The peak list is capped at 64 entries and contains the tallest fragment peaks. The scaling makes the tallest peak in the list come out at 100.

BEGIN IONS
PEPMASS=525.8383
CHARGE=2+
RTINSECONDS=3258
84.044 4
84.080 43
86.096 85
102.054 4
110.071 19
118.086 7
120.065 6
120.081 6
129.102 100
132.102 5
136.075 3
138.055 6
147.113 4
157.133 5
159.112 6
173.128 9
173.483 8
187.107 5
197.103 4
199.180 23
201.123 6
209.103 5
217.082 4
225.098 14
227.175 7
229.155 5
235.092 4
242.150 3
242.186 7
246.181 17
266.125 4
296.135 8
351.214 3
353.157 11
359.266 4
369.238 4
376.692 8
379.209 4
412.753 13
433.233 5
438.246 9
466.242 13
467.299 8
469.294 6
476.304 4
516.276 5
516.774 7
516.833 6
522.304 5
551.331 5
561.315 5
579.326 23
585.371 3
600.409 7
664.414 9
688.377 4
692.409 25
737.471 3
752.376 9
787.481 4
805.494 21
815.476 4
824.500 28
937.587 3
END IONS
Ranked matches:
- LLSHAGILKV (confident)
Elemental formula: C49H87N13O12 | Precursor error: +2.2 ppm | Stretches of unproven order: none
Assigned peaks: 84.08 K-NH3 immonium; 86.10 L/I immonium; 110.07 H immonium; 118.09 y1; 173.13 int. LS-CO; 197.10 int. SH-CO; 199.18 a2; 201.12 int. LS; 209.10 int. HA; 225.10 int. SH; 227.18 b2; 229.16 y2-NH3; 242.15 int. AGI; 242.19 int. LK; 246.18 y2; 266.13 int. HAG; 296.14 int. SHA; 353.16 int. SHAG; 359.27 y3; 369.24 y7^2; 379.21 int. HAGI; 412.75 y8^2; 467.30 b9^2; 469.29 y9^2; 516.83 p-H2O^2; 522.30 b5; 551.33 a6; 561.32 b6-H2O; 579.33 b6; 600.41 y6; 664.41 a7; 692.41 b7; 737.47 y7; 787.48 b8-H2O; 805.49 b8; 824.50 y8; 937.59 y9

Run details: Sample organism: Homo sapiens. Sample conditions: run type: fraction series; strain: SK-N-MC expressing HLA-A*02:01; material: cells; health: Ewing sarcoma; treatment: interferon gamma; dose: 100 IU/mL; time: 24 h; extract: HLA class I peptides (bb7.2 immunoprecipitation); fraction: 2. No digest: the peptides were measured without adding a protease. Fragmentation by HCD; spectra measured on Orbitrap Fusion.